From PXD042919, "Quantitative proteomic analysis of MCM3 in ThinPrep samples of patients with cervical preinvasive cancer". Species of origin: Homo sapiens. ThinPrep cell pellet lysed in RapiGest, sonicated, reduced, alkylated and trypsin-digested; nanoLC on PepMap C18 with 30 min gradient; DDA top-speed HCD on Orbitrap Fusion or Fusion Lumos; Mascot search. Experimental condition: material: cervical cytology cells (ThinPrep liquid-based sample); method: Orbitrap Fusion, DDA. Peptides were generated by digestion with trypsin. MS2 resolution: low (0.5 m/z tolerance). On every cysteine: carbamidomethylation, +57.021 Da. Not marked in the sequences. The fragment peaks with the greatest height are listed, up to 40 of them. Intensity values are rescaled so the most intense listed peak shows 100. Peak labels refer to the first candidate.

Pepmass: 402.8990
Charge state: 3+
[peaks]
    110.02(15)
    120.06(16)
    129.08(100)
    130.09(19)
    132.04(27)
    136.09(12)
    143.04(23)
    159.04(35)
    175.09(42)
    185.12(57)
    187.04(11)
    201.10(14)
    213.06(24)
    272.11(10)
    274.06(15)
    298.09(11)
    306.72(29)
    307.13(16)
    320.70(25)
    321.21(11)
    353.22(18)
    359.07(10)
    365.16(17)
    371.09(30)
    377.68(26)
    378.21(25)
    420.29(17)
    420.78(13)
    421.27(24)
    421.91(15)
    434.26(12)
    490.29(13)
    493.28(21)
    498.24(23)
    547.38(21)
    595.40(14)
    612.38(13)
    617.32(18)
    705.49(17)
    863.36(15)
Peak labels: y1 175.09, y3²⁺ 201.10, y2 272.11, b6²⁺ 306.72, y4 498.24, y5 595.40, b6 612.38
Sequence: QLTVGLPPEPR
Confidence in the match: probable
Alternatives: none close
PTMs: none
Elemental formula: C54H91N15O16
Calculated mass: 1205.6768 Da
Error: -1.4 ppm
Explained intensity: 17%
Source protein: Phosphorylase b kinase regulatory subunit alpha, liver isoform (PHKA2, P46019)
Residues: 850-860
Precursor neutral mass: 1205.675 Da